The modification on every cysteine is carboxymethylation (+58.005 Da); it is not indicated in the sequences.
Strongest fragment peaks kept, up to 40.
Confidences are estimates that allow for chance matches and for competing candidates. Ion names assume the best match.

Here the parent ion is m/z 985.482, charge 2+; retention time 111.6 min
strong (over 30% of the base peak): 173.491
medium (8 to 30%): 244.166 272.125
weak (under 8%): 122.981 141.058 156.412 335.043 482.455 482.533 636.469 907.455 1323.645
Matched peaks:
| m/z | ion |
|---|---|
| 244.166 | y2 |
| 272.125 | b3 |
| 1323.645 | y11 |
First choice: AEAYVLACTDQQYLVPK, 0.60
Neutral mass: 1968.949 Da

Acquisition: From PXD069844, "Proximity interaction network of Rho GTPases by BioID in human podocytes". Material from Homo sapiens was analysed. BioID proximity labelling in immortalized human podocytes with BirA-tagged RhoA, Rac1 and Cdc42 baits. Baits cover wild-type, nucleotide-free and constitutively active forms to map interactors of each nucleotide state. Sample conditions: material: immortalized podocytes, streptavidin pulldown; treatment: BioID bait Cdc42; genotype: wild type. Proteins were digested with trypsin. Analysis was carried out on Orbitrap Fusion.